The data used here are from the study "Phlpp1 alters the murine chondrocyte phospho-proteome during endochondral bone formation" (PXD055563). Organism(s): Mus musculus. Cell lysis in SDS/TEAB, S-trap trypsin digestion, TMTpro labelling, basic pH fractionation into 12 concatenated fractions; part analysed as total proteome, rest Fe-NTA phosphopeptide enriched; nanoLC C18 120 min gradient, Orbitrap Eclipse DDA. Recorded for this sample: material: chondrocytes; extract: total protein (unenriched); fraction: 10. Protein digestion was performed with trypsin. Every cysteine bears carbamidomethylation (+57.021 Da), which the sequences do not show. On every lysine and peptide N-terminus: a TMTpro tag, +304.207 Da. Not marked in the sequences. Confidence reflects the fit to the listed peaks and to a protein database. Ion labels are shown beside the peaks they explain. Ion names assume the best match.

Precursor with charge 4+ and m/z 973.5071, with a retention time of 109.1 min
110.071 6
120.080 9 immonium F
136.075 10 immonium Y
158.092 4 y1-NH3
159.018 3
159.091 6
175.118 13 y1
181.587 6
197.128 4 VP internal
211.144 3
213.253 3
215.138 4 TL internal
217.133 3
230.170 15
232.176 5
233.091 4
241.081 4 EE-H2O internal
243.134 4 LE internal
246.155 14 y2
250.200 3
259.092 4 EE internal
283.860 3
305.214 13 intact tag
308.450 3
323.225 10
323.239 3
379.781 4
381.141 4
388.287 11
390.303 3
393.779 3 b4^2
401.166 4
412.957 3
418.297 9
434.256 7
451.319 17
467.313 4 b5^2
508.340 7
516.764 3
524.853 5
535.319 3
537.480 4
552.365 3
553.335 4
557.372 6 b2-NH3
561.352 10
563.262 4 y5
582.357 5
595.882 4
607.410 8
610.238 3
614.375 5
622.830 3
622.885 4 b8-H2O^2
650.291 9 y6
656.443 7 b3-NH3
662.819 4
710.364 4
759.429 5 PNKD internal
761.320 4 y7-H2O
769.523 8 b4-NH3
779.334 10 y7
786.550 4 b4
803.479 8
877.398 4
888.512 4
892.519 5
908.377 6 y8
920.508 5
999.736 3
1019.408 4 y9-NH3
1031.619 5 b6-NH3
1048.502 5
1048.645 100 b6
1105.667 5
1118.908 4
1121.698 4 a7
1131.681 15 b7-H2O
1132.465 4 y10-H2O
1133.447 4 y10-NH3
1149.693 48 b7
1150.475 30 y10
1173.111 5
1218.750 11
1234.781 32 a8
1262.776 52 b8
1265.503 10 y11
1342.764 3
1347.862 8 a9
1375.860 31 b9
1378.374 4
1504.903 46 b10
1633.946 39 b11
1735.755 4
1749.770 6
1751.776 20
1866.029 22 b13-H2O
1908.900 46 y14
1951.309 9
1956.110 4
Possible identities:
  RIVLFDTLLEEYSVPNKDNQEESGMEAR, very strong
Modified residues: only the fixed ones | Monoisotopic mass: 3890.0017 Da | Precursor error: -0.6 ppm | Matched intensity: 67% | Backbone bonds with an ion: 17 of 27 | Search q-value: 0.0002 | From protein: CAAX prenyl protease 1 homolog (Zmpste24, Q80W54) | Location: 276-303 | Stretches of unproven order: R1-L4, Y12-V14, P15-K17, N19-Q20, G24-E26